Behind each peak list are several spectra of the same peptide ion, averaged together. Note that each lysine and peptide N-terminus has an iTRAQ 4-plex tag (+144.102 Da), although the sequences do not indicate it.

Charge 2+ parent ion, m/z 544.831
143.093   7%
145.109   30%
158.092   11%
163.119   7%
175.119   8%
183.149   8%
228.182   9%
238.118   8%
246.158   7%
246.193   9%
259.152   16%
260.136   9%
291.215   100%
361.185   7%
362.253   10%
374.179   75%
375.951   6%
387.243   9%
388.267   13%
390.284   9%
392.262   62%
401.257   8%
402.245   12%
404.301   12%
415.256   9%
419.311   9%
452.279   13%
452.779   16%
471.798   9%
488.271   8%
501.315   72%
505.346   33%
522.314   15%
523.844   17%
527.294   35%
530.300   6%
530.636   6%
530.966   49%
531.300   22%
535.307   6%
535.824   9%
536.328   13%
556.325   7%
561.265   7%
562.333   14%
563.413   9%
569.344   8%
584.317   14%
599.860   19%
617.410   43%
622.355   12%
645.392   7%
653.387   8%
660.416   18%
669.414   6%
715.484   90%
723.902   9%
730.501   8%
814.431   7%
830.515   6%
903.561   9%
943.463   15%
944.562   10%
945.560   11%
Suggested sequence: NDPIITK
Match confidence: very high, 99%
Calculated mass: 1087.6481 Da
Explained intensity: 39%
Bonds covered: 5 of 6
Order taken from the database: P3-I4
Ion assignments: 145.11 cleaved tag; 259.15 b1+; 291.22 y1+; 374.18 b2+; 392.26 y2+; 505.35 y3+; 535.82 precursor-H2O++; 556.33 a4+; 584.32 b4+; 715.48 y5+; 830.52 y6+

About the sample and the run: The specimen is from Plasmodium falciparum. Dissociation method: HCD.